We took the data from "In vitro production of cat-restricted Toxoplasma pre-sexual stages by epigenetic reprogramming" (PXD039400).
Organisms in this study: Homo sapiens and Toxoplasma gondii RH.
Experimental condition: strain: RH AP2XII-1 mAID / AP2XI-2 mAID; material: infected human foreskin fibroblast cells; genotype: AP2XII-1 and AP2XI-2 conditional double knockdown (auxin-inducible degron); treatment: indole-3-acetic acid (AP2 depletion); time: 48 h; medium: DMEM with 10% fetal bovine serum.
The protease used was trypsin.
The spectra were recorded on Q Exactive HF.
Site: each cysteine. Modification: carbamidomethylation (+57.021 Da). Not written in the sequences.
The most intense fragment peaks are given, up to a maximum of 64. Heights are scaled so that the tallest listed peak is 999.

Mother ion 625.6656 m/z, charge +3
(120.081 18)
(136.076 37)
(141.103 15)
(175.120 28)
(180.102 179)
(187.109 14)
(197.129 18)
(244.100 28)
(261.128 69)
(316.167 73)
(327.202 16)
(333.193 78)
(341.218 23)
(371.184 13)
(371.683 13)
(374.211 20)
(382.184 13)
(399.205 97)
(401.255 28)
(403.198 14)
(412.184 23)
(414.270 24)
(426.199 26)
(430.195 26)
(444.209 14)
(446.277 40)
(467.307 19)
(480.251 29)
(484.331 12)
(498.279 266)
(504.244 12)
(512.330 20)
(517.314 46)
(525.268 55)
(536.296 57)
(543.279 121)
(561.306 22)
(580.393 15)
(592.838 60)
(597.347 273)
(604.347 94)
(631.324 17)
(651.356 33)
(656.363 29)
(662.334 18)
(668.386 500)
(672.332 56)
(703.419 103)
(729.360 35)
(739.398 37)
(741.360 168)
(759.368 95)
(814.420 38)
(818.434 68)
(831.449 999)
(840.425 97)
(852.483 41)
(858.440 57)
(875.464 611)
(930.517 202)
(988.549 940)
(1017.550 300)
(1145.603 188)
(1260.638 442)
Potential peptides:
- VSPAFIDQSVYAVVSHR, probability 99%
Modified residues: none; Formula: C85H131N23O25; Calculated monoisotopic mass: 1873.9686 Da; Matched intensity: 52%; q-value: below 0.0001
Fragment matches:
F immonium	120.081
Y immonium	136.076
y1	175.120
b2	187.109
int PAF	316.167
y3-NH3	382.184
int SPAF	403.198
int DQSV	430.195
int IDQS	444.209
y4	498.279
int FIDQ	504.244
y5	597.347
y6-NH3	651.356
y6	668.386
int PAFIDQ	672.332
y7-NH3	814.420
y7	831.449
b8-H2O	840.425
b8	858.440
y8	930.517
y9	1017.550
y10	1145.603
y11	1260.638
Looks chimeric with: LM(+15.99)LGDVSALWK, 2+, precursor 624.84. Ions: b2 261.128, y2 333.193, b3 374.211, y3 446.277, y4 517.314, y5 604.347, y6 703.419, y8 875.464, y9 988.549